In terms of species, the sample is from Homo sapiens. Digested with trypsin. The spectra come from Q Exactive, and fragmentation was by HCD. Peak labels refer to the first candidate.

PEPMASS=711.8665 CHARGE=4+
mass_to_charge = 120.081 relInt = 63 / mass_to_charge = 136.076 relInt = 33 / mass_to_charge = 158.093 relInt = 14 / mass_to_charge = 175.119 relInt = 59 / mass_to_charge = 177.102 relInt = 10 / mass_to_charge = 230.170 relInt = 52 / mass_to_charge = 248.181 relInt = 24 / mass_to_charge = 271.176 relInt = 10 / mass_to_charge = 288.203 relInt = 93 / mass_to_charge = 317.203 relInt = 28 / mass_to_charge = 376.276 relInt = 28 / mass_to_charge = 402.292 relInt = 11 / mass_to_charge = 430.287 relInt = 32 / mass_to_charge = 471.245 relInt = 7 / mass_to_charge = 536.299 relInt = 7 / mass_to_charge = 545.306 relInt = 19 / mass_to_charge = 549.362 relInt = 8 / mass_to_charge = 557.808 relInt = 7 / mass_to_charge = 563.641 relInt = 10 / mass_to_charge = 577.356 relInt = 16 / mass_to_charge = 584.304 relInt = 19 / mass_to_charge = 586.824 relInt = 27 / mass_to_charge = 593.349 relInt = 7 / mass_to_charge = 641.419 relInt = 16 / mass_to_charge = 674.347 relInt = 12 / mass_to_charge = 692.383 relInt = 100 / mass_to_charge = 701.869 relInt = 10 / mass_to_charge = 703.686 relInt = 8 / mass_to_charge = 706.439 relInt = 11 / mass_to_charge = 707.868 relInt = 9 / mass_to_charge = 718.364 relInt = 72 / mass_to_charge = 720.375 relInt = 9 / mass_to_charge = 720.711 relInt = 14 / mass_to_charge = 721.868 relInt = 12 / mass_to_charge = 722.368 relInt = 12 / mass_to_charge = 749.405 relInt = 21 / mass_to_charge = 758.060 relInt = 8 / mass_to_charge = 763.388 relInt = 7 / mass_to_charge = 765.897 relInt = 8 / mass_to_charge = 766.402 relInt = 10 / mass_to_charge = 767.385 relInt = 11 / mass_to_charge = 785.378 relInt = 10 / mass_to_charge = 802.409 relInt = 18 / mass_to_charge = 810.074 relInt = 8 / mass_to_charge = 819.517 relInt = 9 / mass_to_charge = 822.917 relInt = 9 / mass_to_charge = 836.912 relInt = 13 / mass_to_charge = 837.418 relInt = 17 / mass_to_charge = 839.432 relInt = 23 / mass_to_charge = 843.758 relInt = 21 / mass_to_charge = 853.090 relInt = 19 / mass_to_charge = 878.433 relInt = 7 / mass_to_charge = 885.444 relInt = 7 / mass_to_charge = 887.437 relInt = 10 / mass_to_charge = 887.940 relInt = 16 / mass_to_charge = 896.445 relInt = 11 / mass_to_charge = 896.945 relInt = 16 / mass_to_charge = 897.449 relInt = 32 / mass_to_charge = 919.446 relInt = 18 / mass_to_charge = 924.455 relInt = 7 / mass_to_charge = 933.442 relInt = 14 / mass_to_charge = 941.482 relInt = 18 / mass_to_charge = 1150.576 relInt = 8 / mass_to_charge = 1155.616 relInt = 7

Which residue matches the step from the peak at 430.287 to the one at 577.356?
The separation is 147.069, consistent with phenylalanine (F) at residue mass 147.068.

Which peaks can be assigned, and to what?
175.119  y1 +R
288.203  y2 +L
545.306  y4 +QE
674.347  y5 +E
802.409  y6 +Q
536.299  y8++ +IR
586.824  y9++ +T
701.869  y11++ +TE
765.897  y12++ +Q
839.432  y13++ +F
896.945  y14++ +D
718.364  y17+++ +GFR
317.203  b1 +(+229.16)-S
430.287  b2 +I
577.356  b3 +F
692.383  b4 +D
749.405  b5 +G
584.304  b8++ +FRD
721.868  b10++ +FQ
836.912  b12++ +TE
887.437  b13++ +T
1150.576  b17++
767.385  b17+++
810.074  b18+++ +Q
853.090  b19+++ +E
158.093  y1-NH3
271.176  y2-NH3
785.378  y6-NH3
941.482  y7-NH3
471.245  y7-NH3++
1155.616  y9-NH3
887.940  y14-H2O++
763.388  b11-H2O++
878.433  b13-H2O++
402.292  a2
549.362  a3
120.081  imm(F)
230.170  intact tag
722.368  b10++ isotope
766.402  y12++ isotope
837.418  b12++ isotope
897.449  y14++ isotope

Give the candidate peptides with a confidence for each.
(+229.16)-SIFDGFRDFQTETIRQEQELR 0.99

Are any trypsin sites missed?
2, on the C-terminal side of R7 and R15.

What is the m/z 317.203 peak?
m/z 317.203 = b1; the first residue (S), charge 1+.

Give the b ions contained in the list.
b1, b2, b3, b4, b5, b8, b10, b12, b13, b17, b18 and b19.